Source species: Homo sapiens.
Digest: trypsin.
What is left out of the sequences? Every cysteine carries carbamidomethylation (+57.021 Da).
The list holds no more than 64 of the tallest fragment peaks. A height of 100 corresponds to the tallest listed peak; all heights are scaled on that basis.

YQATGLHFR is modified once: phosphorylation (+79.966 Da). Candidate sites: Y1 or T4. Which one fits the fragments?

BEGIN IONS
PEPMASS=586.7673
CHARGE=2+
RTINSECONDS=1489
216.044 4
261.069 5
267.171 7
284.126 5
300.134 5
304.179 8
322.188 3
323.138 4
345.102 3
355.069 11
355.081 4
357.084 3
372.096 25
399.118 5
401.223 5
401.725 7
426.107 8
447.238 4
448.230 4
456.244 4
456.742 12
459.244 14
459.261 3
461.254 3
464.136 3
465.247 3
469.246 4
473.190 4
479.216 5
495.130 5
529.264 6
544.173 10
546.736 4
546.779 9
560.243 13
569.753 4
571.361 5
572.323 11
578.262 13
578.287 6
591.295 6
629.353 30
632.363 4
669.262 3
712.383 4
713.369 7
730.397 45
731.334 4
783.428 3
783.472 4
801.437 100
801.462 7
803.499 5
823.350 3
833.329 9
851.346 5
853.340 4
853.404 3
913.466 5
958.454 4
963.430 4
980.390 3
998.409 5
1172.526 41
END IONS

The evidence from b2 at 372.096, y6 at 730.397 and y7 at 801.437 fits Y1 and not T4. The modification is on Y1: Y[Phospho]QATGLHFR.

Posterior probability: 0.99
Labelled peaks: {"322.19": "y2", "459.24": "y3", "572.32": "y4", "629.35": "y5", "730.40": "y6", "801.44": "y7", "401.22": "y7++", "465.25": "y8++", "372.10": "b2", "544.17": "b4", "851.35": "b7", "998.41": "b8", "304.18": "y2-H2O", "712.38": "y6-H2O", "713.37": "y6-NH3", "783.43": "y7-H2O", "456.24": "y8-H2O++", "456.74": "y8-NH3++", "355.07": "b2-NH3", "426.11": "b3-NH3", "833.33": "b7-H2O", "980.39": "b8-H2O", "216.04": "a1", "823.35": "a7", "578.26": "prec-NH3++", "1172.53": "prec"}